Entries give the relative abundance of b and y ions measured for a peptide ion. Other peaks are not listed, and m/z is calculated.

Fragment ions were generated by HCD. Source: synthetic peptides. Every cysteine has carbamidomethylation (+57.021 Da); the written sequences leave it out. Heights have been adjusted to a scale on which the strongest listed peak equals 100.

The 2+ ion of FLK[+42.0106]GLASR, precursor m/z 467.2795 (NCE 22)
175.1190	2	y1
261.1598	29	b2
262.1510	5	y2
333.1881	13	y3
337.2032	44	y6²⁺
393.7452	25	y7²⁺
431.2653	47	b3
446.2722	6	y4
488.2867	5	b4
503.2936	89	y5
601.3708	5	b5
672.4079	3	b6
673.3992	100	y6
786.4832	6	y7

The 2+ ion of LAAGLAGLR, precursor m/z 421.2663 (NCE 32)
175.1190	8	y1
185.1284	39	b2
256.1656	2	b3
265.1765	1	y5²⁺
313.1870	5	b4
345.2245	10	y3
416.2616	26	y4
529.3456	8	y5
586.3671	40	y6
657.4042	100	y7
728.4413	39	y8

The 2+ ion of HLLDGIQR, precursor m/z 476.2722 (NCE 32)
175.1190	11	y1
251.1503	61	b2
303.1775	1	y2
364.2343	3	b3
473.2831	51	y4
479.2613	4	b4
536.2827	3	b5
588.3100	21	y5
649.3668	2	b6
701.3940	100	y6
814.4781	53	y7

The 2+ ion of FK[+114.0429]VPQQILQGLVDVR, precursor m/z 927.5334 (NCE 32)
175.1190	4	y1
274.1874	27	y2
389.2143	4	y3
390.2136	19	b2
488.2827	2	y4
489.2820	45	b3
601.3668	2	y5
658.3882	8	y6
683.3961	9	y12²⁺
683.8957	4	b11²⁺
732.9303	4	y13²⁺
733.4299	2	b12²⁺
786.4468	7	y7
842.4519	2	b6
899.5309	15	y8
955.5359	1	b7
1012.6149	9	y9
1068.6200	1	b8
1140.6736	9	y10
1268.7321	3	y11
1365.7849	100	y12
1366.7842	42	b11
1464.8533	16	y13
1465.8525	8	b12